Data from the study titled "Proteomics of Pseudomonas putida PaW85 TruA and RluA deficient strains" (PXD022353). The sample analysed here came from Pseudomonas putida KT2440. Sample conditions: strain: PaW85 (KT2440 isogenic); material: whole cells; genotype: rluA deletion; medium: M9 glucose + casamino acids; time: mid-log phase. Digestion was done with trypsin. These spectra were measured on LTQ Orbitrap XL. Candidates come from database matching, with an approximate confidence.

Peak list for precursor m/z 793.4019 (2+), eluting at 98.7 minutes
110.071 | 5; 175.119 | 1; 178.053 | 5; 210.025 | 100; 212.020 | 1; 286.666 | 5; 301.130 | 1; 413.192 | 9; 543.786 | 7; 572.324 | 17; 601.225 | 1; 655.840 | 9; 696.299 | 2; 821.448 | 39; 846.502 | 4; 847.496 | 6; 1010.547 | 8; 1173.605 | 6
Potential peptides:
1. FQHYYTASSQIIK, 90%
Formula: C74H108N18O21; Precursor error: -2.8 ppm; Explained intensity: 19%; Protein: Flagellar hook-associated protein 1 (flgK, Q88ES2); Residues: 655-667; Organism: Pseudomonas putida; Neutral mass: 1584.789 Da; Order not fixed by the main ion series: F1-Q2, T6-K13
Matched peaks: 655.840 y11++ | 413.192 b3 | 1010.547 y9 | 1173.605 y10 | 847.496 y8 | 110.071 imm H